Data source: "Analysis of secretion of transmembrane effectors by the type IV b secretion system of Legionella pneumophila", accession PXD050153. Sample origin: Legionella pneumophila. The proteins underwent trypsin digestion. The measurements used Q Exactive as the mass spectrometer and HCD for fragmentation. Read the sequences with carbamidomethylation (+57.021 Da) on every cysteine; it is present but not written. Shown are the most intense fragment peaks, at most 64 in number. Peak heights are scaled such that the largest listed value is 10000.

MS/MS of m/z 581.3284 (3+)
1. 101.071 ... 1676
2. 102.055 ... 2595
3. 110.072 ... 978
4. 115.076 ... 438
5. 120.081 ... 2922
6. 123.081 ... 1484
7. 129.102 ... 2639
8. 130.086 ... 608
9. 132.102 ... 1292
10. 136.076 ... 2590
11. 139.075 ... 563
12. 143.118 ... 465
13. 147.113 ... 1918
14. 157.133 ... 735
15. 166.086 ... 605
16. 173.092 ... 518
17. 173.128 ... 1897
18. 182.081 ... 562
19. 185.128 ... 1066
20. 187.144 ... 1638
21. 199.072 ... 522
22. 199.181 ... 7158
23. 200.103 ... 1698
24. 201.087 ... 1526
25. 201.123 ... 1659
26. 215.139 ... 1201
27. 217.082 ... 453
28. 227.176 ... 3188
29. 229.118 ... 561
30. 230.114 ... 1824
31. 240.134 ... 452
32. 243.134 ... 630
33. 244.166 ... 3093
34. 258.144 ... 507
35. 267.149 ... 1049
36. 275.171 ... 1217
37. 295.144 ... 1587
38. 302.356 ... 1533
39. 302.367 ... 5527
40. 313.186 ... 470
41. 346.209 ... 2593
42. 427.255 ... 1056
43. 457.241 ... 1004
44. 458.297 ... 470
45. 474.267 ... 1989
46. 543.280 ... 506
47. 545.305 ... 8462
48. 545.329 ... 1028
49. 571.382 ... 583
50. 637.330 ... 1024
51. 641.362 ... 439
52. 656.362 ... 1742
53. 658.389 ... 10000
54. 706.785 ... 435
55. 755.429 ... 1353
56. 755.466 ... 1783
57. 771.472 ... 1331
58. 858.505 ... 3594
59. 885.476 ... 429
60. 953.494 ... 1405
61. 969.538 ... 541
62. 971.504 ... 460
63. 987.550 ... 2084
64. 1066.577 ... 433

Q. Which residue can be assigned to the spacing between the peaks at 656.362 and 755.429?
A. The observed gap, 99.067, agrees with the residue mass of valine (V), 99.068.

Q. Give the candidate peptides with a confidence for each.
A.
1) LLAETQVESIIAQAQK: very strong

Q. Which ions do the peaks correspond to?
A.
101.071: Imm-Q
102.055: Imm-E
129.102: y1-H2O
130.086: y1-NH3
147.113: y1
157.133: internal-LA-CO
173.092: internal-AE-CO
173.128: internal-SI-CO
185.128: internal-LA
199.072: internal-ES-H2O
199.181: a2
200.103: internal-AQ
201.087: internal-AE
201.123: internal-SI
217.082: internal-ES
227.176: b2
229.118: internal-VE
230.114: internal-TQ
258.144: y2-NH3
275.171: y2
313.186: internal-IAQ
346.209: y3
427.255: b4
457.241: y4-NH3
474.267: y4
545.305: y5
641.362: y6-NH3
656.362: b6
658.389: y6
755.429: b7
771.472: y7
858.505: y8
953.494: b9-H2O
969.538: y9-H2O
971.504: b9
987.550: y9
1066.577: b10-H2O

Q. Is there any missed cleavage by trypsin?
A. None present.